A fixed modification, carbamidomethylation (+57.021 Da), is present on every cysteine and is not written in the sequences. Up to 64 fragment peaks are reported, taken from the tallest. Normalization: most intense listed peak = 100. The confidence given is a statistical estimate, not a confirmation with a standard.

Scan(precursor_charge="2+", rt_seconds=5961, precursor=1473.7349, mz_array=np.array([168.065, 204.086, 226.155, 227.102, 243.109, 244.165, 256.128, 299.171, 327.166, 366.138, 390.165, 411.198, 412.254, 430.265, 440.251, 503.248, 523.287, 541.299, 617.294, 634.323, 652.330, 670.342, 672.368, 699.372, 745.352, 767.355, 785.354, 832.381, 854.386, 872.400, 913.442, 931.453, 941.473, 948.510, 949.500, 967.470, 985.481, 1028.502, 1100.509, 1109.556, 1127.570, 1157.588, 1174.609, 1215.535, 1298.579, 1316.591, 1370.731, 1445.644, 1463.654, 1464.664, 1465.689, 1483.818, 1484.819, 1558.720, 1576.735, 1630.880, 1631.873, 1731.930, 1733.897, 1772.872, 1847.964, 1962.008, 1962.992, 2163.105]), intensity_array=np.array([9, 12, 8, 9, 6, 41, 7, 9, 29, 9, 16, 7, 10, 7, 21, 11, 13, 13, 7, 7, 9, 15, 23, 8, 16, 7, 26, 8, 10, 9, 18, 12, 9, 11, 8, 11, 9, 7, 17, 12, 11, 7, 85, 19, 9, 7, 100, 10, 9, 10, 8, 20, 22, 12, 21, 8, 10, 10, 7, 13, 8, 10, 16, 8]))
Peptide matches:
* PTGALTEDSIDDTFLPVPEYINQSVPK (99%)
Modified residues: none
Theoretical neutral mass: 2945.4546 Da
Error: +0.2 ppm
From protein: Epidermal growth factor receptor (EGFR, P00533)
Residues: 1073-1099
Organism: Homo sapiens
Measured neutral mass: 2945.455 Da
Residues whose order the peaks leave open: P1-G3, D8-S9, P16-V17, P18-E19, Y20-I21, N22-Q23, S24-V25, P26-K27
Peak labels: 226.155 -> y2-H2O | 227.102 -> internal PE | 243.109 -> internal NQ | 244.165 -> y2 | 256.128 -> b3 | 299.171 -> a4 | 327.166 -> b4 | 390.165 -> internal PEY | 412.254 -> y4-H2O | 430.265 -> y4 | 440.251 -> b5 | 503.248 -> internal PEYI | 523.287 -> b6-H2O | 541.299 -> b6 | 617.294 -> internal PEYIN | 652.330 -> b7-H2O | 670.342 -> b7 | 672.368 -> y6 | 699.372 -> internal PVPEYI | 745.352 -> internal PEYINQ | 767.355 -> b8-H2O | 854.386 -> b9-H2O | 872.400 -> b9 | 948.510 -> y8 | 967.470 -> b10-H2O | 985.481 -> b10 | 1100.509 -> b11 | 1157.588 -> y10-NH3 | 1174.609 -> y10 | 1215.535 -> b12 | 1298.579 -> b13-H2O | 1316.591 -> b13 | 1370.731 -> y12 | 1445.644 -> b14-H2O | 1463.654 -> b14 | 1464.664 -> b14 iso1 | 1483.818 -> y13 | 1484.819 -> y13 iso1 | 1558.720 -> b15-H2O | 1576.735 -> b15 | 1630.880 -> y14 | 1631.873 -> y14 iso1 | 1731.930 -> y15 | 1772.872 -> b17

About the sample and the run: Organism: Homo sapiens. Conditions of this sample: material: cells; genotype: wild type EGFR; extract: EGFR immunoprecipitate; method: AP-MS, Q Exactive. Fragmentation type: HCD.